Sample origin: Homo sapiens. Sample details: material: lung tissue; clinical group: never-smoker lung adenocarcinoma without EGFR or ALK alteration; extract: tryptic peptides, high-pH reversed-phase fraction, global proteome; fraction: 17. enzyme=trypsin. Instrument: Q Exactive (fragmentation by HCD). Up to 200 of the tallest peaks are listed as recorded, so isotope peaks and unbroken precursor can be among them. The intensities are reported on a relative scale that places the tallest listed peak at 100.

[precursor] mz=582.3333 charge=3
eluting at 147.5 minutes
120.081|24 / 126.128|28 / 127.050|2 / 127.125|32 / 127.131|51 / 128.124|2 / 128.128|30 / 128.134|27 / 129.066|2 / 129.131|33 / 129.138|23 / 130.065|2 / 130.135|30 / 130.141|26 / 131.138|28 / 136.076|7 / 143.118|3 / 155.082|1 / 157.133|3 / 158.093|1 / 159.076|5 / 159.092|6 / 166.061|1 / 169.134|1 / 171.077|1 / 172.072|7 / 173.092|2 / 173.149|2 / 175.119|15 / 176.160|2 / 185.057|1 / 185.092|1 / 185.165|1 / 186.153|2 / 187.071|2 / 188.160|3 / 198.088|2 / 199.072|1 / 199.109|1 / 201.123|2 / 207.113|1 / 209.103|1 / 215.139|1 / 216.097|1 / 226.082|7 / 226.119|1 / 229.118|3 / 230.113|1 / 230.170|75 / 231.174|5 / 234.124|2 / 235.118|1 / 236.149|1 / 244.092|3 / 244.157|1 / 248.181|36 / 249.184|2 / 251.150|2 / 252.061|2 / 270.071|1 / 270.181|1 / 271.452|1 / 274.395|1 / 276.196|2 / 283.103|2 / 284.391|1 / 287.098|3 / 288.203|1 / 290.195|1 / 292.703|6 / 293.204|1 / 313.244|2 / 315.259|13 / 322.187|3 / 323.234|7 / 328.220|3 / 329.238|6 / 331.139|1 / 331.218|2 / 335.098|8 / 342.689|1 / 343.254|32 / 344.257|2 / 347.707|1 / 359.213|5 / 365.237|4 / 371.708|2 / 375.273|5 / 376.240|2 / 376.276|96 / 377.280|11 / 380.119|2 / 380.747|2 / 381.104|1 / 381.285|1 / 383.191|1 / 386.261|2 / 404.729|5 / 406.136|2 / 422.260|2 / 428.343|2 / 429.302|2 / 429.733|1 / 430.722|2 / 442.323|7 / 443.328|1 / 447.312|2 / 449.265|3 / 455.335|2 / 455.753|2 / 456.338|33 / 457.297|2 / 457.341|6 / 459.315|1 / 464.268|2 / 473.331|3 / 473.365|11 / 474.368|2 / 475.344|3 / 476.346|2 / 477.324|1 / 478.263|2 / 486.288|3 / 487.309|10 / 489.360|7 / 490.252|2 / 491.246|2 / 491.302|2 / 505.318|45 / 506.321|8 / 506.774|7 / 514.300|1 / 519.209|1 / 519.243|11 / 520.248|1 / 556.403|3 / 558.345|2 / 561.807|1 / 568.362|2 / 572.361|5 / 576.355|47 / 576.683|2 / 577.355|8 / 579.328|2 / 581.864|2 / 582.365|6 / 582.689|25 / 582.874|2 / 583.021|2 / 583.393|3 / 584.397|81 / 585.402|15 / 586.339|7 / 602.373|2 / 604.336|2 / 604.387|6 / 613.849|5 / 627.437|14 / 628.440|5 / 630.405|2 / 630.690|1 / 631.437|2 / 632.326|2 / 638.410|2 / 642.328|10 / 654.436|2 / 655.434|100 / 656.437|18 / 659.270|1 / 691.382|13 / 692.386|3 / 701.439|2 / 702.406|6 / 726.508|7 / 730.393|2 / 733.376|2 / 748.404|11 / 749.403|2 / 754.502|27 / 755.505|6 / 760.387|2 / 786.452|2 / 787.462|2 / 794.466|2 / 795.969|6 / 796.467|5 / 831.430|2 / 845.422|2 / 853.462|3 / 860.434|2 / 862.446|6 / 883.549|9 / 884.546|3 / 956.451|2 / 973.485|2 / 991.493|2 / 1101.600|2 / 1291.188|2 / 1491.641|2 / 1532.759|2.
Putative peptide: (+229.16)-LLQAVENGDAEK(+229.16) (prob. 0.99)
Monoisotopic mass: 1743.9773 Da; Explained intensity: 70%; Backbone bonds with an ion: 11 of 11; Protein match: Ankycorbin (RAI14, Q9P0K7); Location: 23-34; Neutral mass: 1743.978 Da
Interpreted peaks: reporter ion at 126.128; reporter ion at 127.125; reporter ion at 127.131; reporter ion at 128.124; reporter ion at 128.128; reporter ion at 128.134; reporter ion at 129.131; reporter ion at 129.138; reporter ion at 130.135; reporter ion at 130.141; reporter ion at 131.138; internal DA-CO at 159.076; internal NG at 172.072; internal DA at 187.071; internal VE-CO at 201.123; internal EN-CO at 216.097; internal EN-H2O at 226.082; internal VE at 229.118; intact tag at 230.170; intact tag M+1 at 231.174; internal EN at 244.092; y2-H2O^2 at 244.157; internal NGD at 287.098; a1 at 315.259; b1 at 343.254; b1 M+1 at 344.257; y1 at 376.276; y1 M+1 at 377.280; a2 at 428.343; b2 at 456.338; b2 M+1 at 457.341; y2-H2O at 487.309; y2 at 505.318; y2 M+1 at 506.321; a3 at 556.403; y3-H2O at 558.345; y3 at 576.355; y3 M+1 at 577.355; b3 at 584.397; b3 M+1 at 585.402; a4 at 627.437; a4 M+1 at 628.440; b4-NH3 at 638.410; b4 at 655.434; b4 M+1 at 656.437; y4 at 691.382; y4 M+1 at 692.386; a5 at 726.508; y5-H2O at 730.393; y5 at 748.404; y5 M+1 at 749.403; b5 at 754.502; b5 M+1 at 755.505; y6-NH3 at 845.422; y6 at 862.446; b6 at 883.549; b6 M+1 at 884.546; y7-H2O at 973.485; y7 at 991.493